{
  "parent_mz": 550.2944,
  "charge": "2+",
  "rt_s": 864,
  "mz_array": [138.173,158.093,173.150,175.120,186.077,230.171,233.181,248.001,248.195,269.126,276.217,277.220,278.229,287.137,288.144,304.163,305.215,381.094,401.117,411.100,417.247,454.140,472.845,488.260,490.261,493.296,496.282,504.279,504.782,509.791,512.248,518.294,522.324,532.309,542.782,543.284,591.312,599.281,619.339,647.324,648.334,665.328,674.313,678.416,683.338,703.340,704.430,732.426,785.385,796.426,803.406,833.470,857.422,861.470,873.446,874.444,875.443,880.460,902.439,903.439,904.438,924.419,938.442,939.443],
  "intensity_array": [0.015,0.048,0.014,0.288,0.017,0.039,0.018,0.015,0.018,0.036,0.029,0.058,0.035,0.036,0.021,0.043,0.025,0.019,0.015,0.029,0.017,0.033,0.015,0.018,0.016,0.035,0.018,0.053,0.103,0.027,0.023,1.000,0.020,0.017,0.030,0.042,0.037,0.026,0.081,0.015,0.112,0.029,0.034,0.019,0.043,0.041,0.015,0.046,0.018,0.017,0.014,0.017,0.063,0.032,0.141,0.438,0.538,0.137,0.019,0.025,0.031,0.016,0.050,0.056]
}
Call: [TMTpro]-M[Oxidation]GSSIER, probability 90%; [TMTpro]-M[Oxidation]GSSLER, probability 5%
I/L variants: identical fragment masses.
Mods: a TMTpro tag on the N-terminus and oxidation on M1
Precursor error: +7.1 ppm
Peak assignments (top candidate): y1 = 175.120, y2 = 304.163, y3 = 417.247, y4 = 504.279, y5 = 591.312, y6 = 648.334, b4 = 683.338, b5 = 796.426, y1-17 = 158.093, y2-17 = 287.137, b3-64 = 532.309, b4-64 = 619.339, b4-18 = 665.328, b5-64 = 732.426, b6-64 = 861.470, precursor-64^2+ = 518.294, intact tag = 305.215

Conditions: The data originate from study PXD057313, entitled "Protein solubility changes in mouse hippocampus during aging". Organism of origin: Mus musculus. Conditions of this sample: run type: fraction series; material: hippocampus; fraction: 34. The digestion used trypsin. Run on Orbitrap Exploris 480, fragmented with HCD.